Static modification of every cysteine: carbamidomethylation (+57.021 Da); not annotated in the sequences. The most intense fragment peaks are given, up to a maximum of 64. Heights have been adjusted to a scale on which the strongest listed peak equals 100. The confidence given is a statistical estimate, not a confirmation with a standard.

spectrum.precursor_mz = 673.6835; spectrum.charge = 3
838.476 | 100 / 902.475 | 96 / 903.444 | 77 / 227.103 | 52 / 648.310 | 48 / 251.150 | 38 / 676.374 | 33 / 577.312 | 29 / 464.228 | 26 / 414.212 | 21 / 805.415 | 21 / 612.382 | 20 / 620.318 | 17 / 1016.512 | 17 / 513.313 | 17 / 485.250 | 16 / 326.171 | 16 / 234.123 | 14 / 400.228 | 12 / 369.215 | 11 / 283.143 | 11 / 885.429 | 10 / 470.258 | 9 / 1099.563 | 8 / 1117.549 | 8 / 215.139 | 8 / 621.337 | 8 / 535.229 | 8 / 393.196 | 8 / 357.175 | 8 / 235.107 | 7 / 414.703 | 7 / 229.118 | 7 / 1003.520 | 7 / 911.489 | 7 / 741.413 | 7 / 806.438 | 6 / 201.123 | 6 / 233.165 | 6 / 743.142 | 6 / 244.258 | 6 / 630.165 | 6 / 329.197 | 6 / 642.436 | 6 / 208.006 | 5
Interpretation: IHYAYPTGLTPEVIAAM[Oxidation]R
ID confidence: 99%
Could also be: none
Elemental formula: C92H143N23O26S; Theoretical neutral mass: 2018.0295 Da; Error: -0.4 ppm; Explained intensity: 90%; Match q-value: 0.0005; Protein: Ribosomal protein uS12 methylthiotransferase RimO (rimO, B1XPZ7); Position in protein: 230-247; Order not fixed by the main ion series: I1-H2, P6-G8, A16-R18
Peak annotations:
838.476 | 100 <y8-64> / 902.475 | 96 <y8> / 903.444 | 77 <b8> / 227.103 | 52 <internal-PE> / 648.310 | 48 <b5> / 251.150 | 38 <b2> / 676.374 | 33 <y6> / 577.312 | 29 <y5> / 464.228 | 26 <y4> / 414.212 | 21 <b3> / 805.415 | 21 <y7> / 612.382 | 20 <y6-64> / 620.318 | 17 <a5> / 1016.512 | 17 <b9> / 513.313 | 17 <y5-64> / 485.250 | 16 <b4> / 326.171 | 16 <internal-PEV> / 234.123 | 14 <b4-18^2+> / 400.228 | 12 <y4-64> / 369.215 | 11 <internal-PTGL> / 283.143 | 11 <none> / 885.429 | 10 <b8-18> / 470.258 | 9 <internal-PTGLT> / 1099.563 | 8 <b10-18> / 1117.549 | 8 <b10> / 215.139 | 8 <internal-LT> / 621.337 | 8 <none> / 535.229 | 8 <internal-HYAY> / 393.196 | 8 <y3> / 357.175 | 8 <none> / 235.107 | 7 <internal-YA> / 414.703 | 7 <b7-18^2+> / 229.118 | 7 <internal-EV> / 1003.520 | 7 <y9> / 911.489 | 7 <none> / 741.413 | 7 <none> / 806.438 | 6 <none> / 201.123 | 6 <internal-EV-28> / 233.165 | 6 <none> / 743.142 | 6 <none> / 244.258 | 6 <none> / 630.165 | 6 <none> / 329.197 | 6 <none> / 642.436 | 6 <none> / 208.006 | 5 <none>

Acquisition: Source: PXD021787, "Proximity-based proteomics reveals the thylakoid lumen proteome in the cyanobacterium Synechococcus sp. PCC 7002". Species listed for the study: Synechococcus sp. and Picosynechococcus sp. PCC 7002. Sample conditions: strain: PCC 7002; material: cells; medium: A+ medium, 37 °C, continuous light; treatment: biotin-phenol 2.5 mM 30 min then H2O2 10 mM 1 min (APEX2 labelling); extract: streptavidin enrichment of biotinylated proteins, on-bead trypsin digest. The protein sample was treated with trypsin for digestion. Note that the instrument was Q Exactive HF-X. Note that fragments of known charge are reported as if singly charged.